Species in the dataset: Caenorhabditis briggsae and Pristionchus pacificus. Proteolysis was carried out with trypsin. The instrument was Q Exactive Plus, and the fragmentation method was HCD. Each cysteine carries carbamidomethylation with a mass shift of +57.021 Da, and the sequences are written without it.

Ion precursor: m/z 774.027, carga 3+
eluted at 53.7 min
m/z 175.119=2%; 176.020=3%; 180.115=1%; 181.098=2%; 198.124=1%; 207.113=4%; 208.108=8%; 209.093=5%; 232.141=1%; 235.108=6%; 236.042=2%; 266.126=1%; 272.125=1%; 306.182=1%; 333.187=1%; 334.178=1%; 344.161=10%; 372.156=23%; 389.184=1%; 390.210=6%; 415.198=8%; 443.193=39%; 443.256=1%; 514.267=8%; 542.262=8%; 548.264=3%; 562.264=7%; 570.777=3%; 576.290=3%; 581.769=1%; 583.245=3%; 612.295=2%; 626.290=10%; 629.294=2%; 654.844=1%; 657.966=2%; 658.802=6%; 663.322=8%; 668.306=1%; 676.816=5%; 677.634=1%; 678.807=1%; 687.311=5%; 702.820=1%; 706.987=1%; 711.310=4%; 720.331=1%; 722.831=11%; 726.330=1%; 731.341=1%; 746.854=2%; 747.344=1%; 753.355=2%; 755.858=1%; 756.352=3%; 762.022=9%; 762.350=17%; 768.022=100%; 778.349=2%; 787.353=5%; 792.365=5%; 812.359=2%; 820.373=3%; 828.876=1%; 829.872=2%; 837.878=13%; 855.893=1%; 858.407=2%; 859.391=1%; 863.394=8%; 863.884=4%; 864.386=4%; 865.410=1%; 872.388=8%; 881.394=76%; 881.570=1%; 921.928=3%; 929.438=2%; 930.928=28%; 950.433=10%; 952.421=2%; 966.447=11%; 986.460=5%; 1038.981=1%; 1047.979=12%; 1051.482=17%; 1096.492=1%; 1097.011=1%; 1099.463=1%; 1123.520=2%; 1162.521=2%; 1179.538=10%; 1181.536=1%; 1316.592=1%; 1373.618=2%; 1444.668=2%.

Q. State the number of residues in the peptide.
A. Peptide length = 22 residues.

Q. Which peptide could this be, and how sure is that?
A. QPYAVSTEAGHQTSAESWGTGR - 99%

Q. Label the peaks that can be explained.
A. y1 175.119, a2 198.124, YA-CO internal 207.113, b2-H2O 208.108, b2-NH3 209.093, y2 232.141, YA internal 235.108, HQ internal 266.126, y3 333.187, YAV internal 334.178, b3-NH3 372.156, b3 389.184, y4 390.210, b4-NH3 443.193, b5-NH3 542.262, b11-H2O^2+ 562.264, y5 576.290, b12-H2O^2+ 626.290, b6-NH3 629.294, y12^2+ 658.802, y6 663.322, b13-H2O^2+ 676.816, y13-NH3^2+ 678.807, y13^2+ 687.311, b14-H2O^2+ 720.331, y14^2+ 722.831, y21^3+ 731.341, parent-H2O^3+ 768.022, y15-H2O^2+ 778.349, y15^2+ 787.353, y7 792.365, b16-H2O^2+ 820.373, y16-H2O^2+ 828.876, y16^2+ 837.878, b8-H2O 858.407, b8-NH3 859.391, y8 863.394, b17-H2O^2+ 863.884, b17-NH3^2+ 864.386, y17-H2O^2+ 872.388, y17^2+ 881.394, y18-H2O^2+ 921.928, b9-H2O 929.438, y18^2+ 930.928, y9 950.433, y19^2+ 966.447, b10-H2O 986.460, y20-H2O^2+ 1038.981, y20^2+ 1047.979, y10 1051.482, b11-H2O 1123.520, y11-NH3 1162.521, y11 1179.538, y12 1316.592, y13 1373.618, y14 1444.668